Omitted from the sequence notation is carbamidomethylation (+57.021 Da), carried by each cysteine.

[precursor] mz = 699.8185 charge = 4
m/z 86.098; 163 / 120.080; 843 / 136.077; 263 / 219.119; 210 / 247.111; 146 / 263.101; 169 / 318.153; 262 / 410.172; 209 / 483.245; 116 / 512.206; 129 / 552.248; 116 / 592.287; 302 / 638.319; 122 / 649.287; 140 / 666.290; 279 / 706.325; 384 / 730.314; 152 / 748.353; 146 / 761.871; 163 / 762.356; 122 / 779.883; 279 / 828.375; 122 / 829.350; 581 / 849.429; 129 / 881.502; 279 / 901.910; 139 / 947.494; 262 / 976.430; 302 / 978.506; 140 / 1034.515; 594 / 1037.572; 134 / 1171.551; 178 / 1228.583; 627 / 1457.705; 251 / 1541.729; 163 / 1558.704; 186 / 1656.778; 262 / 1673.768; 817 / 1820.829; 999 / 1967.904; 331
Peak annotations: y5 = 592.287; y6 +N = 706.325; y9 +SQI = 1034.515; y10 +H = 1171.551; y11 +G = 1228.583; y13 +TQ = 1457.705; y14^2 +T = 779.883; y15 +D = 1673.768; y16 +F = 1820.829; y17 +F = 1967.904; b2 +M[Oxidation]V = 247.111; b3 +A = 318.153; b5 +FS = 552.248; b6 +N = 666.290; b7 +Y = 829.350; b8 +F = 976.430; y14-NH3 = 1541.729; y15-H2O^2 = 828.375; y16-H2O^2 = 901.910; a2 = 219.119; int(FD) = 263.101; int(FFD) = 410.172; immonium L/I = 86.098; immonium F = 120.080; immonium Y = 136.077
Rank 1: M[Oxidation]VAFSNYFFDTTQGHSQINGCTVR (confidence 99%)
Elemental formula: C121H178N34O39S2; Explained intensity: 78%; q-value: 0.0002; Protein's organism: Escherichia coli; Residues the ladder does not order: M1-V2, F4-S5, T12-Q13, S16-I18, G20-R24

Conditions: Origin (species): Escherichia coli. Sample conditions: extract: phosphopeptide enrichment. Proteolysis was carried out with trypsin. Spectra were acquired on TripleTOF 5600.